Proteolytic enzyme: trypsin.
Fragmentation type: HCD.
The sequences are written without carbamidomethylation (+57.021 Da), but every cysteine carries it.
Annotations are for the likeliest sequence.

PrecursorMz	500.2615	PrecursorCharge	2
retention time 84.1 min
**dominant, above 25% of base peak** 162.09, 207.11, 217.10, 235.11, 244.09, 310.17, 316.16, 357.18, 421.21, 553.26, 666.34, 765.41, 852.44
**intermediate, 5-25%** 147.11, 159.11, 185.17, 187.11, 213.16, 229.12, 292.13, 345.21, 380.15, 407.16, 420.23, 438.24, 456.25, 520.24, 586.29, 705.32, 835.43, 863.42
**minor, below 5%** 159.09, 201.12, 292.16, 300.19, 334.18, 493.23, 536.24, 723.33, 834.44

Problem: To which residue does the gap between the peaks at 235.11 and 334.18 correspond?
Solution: The spacing comes out at 99.07. That corresponds to valine (V), residue mass 99.07.

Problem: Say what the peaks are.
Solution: y1 at 147.11; y2 at 310.17; y3 at 438.24; y4 at 553.26; y5 at 666.34; y6 at 765.41; y7 at 852.44; b2 at 235.11; b3 at 334.18; y2-H2O at 292.16; y3-H2O at 420.23; y3-NH3 at 421.21; y4-NH3 at 536.24; y7-H2O at 834.44; b2-H2O at 217.10; b3-H2O at 316.16; a2 at 207.11; internal-SV-CO at 159.11; internal-VI-CO at 185.17; internal-SV at 187.11; internal-ID-CO at 201.12; internal-VI at 213.16; internal-ID at 229.12; internal-DQ at 244.09; internal-QY at 292.13; internal-SVI at 300.19; internal-IDQ at 357.18; internal-VIDQ at 456.25; internal-IDQY at 520.24

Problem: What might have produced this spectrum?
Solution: {"FSVIDQYK": 0.99}